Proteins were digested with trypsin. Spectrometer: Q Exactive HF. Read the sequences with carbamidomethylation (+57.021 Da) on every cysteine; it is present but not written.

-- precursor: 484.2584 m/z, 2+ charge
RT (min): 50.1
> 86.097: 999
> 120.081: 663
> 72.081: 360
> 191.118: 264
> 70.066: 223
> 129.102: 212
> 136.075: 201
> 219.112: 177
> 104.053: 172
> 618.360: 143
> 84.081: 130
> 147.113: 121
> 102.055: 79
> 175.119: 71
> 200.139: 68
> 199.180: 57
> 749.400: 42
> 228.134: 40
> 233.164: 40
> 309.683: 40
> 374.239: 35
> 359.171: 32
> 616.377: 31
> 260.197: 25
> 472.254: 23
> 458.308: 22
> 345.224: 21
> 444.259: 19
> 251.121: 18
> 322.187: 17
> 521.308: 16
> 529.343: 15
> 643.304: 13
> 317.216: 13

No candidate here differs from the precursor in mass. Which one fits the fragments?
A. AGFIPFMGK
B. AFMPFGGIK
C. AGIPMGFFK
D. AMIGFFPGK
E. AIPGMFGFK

Which one? B, AFMPFGGIK. Matched b and y ions stand at 1 for A, 9 for B, 1 for C, 1 for D and 1 for E.

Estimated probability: 0.99
Peak labels: 70.066 [Imm-P], 84.081 [Imm-K-NH3], 86.097 [Imm-L/I], 104.053 [Imm-M], 120.081 [Imm-F], 129.102 [y1-H2O], 147.113 [y1], 191.118 [a2], 219.112 [b2], 228.134 [internal GGI], 260.197 [y2], 309.683 [y6++], 317.216 [y3], 359.171 [internal PFGG], 374.239 [y4], 472.254 [internal PFGGI], 521.308 [y5], 618.360 [y6], 749.400 [y7]